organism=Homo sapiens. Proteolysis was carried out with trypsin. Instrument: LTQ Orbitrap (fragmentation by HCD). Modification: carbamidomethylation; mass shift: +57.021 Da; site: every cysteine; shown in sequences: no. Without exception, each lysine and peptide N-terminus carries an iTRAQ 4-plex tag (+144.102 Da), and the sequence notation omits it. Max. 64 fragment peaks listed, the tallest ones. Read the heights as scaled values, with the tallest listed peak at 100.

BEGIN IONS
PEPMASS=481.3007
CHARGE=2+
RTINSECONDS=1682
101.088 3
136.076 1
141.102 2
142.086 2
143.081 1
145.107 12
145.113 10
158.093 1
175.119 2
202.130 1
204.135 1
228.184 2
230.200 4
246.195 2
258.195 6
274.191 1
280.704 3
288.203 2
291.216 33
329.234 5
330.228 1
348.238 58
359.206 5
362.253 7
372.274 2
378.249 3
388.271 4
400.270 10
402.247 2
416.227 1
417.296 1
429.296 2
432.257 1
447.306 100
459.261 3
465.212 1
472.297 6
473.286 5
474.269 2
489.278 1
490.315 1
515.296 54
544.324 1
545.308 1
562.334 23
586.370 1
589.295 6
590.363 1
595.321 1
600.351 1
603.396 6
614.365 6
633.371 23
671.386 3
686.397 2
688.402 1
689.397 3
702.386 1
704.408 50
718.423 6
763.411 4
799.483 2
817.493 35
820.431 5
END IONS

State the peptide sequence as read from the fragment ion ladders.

Precursor record: m/z 481.3007 | charge 2+ | neutral mass 960.587 Da.

The y series goes from the C-terminus, and its starting value is water plus a proton (19.018):
y1 291.216: +272.198 = K(+144.10)
y2 348.238: +57.022 = G
y3 447.306: +99.068 = V
y4 562.334: +115.028 = D
y5 633.371: +71.037 = A
y6 704.408: +71.037 = A
Taking the last y ion from MH+ leaves 257.19 = L/I with the terminal +144.10

b series, read from the N-terminus, starting from a proton (1.007):
b1 258.195: +257.188 = L/I with the terminal +144.10
b2 329.234: +71.039 = A
b3 400.270: +71.036 = A
b4 515.296: +115.026 = D
b5 614.365: +99.069 = V
b6 671.386: +57.021 = G
MH+ minus water minus the last b ion: 272.20 = K(+144.10)

For the matched peptide, LAADVGK, the calculated mass is 960.585 Da. The masses do not tell L from I, so that choice is not read from the ladders.

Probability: 99%
Fragment matches:
291.216  y1
348.238  y2
447.306  y3
562.334  y4
633.371  y5
704.408  y6
258.195  b1
329.234  b2
400.270  b3
515.296  b4
614.365  b5
671.386  b6
274.191  y1-NH3
330.228  y2-H2O
429.296  y3-H2O
544.324  y4-H2O
545.308  y4-NH3
686.397  y6-H2O
230.200  a1
372.274  a3
586.370  a5
472.297  parent-H2O 2+
143.081  int(AA)